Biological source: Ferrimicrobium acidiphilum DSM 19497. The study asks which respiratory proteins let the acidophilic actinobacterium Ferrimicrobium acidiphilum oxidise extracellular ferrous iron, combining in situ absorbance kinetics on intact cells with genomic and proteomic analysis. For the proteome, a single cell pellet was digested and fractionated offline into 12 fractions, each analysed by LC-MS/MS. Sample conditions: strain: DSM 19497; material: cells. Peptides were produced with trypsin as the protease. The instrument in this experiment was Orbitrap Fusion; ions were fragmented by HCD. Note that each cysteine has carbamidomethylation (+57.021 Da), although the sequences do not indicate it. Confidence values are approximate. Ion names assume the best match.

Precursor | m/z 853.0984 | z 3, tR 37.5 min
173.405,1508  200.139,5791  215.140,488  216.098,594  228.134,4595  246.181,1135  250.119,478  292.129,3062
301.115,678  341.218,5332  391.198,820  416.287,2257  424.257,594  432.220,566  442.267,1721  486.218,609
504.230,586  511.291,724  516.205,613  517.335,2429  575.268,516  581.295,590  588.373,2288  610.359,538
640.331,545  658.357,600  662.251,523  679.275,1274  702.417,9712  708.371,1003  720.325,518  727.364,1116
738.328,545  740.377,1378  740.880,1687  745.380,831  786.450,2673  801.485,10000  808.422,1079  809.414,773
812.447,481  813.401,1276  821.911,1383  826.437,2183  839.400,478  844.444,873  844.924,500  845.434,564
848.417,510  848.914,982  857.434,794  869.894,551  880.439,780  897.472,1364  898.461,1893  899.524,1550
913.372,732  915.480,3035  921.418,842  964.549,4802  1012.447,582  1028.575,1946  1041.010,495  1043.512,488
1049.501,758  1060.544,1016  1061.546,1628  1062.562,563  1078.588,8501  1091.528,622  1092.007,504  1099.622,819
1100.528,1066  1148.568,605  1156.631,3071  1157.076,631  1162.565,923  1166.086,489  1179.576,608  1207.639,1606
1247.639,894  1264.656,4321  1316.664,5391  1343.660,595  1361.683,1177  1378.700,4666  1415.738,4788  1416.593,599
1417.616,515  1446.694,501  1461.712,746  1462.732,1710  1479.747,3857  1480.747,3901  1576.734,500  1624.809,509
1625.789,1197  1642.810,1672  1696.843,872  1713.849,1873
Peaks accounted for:
y2 +VK: 246.181
y4 +GL: 416.287
y5 +T: 517.335
y6 +A: 588.373
y7 +N: 702.417
y8 +V: 801.485
y9 +Y: 964.549
y10 +N: 1078.588
y11 +Q[Deamidated]: 1207.639
y12 +G: 1264.656
y13 +N: 1378.700
y14 +T: 1479.747
y14(2+): 740.377
y15 +Y: 1642.810
y15(2+): 821.911
y16 +A: 1713.849
y16(2+): 857.434
b2 +NL: 228.134
b3 +L: 341.218
b4 +T: 442.267
b7 +SES: 745.380
b8 +V: 844.444
b9 +A: 915.480
y12-NH3: 1247.639
y13-NH3: 1361.683
y14-NH3: 1462.732
y15-H2O: 1624.809
y15-NH3: 1625.789
y15-NH3(2+): 813.401
y16-H2O(2+): 848.417
y16-NH3(2+): 848.914
y20-H2O(2+): 1049.501
y21-NH3(2+): 1100.528
y22-NH3(2+): 1157.076
b4-H2O: 424.257
b5-H2O: 511.291
b6-H2O: 640.331
b7-H2O: 727.364
b8-H2O: 826.437
b9-H2O: 897.472
b9-NH3: 898.461
b11-NH3: 1162.565
a2: 200.139
LT internal: 215.140
TN internal: 216.098
NGQ[Deamidated] internal: 301.115
y14(2+)+i: 740.880
y14+i: 1480.747
Suggested sequence: NLLTSESVAYTNGQ[Deamidated]NYVNATGLVK
P(correct): 0.95
Mods: deamidation on Q14; Theoretical neutral mass: 2556.2708 Da; Mass error: +1.0 ppm; Matched intensity: 68%; Cleavages seen: 18 of 23; Taxon: Ferrimicrobium acidiphilum; Measured neutral mass: 2556.273 Da; Residues whose order the peaks leave open: N1-L2, S5-S7, G21-L22, V23-K24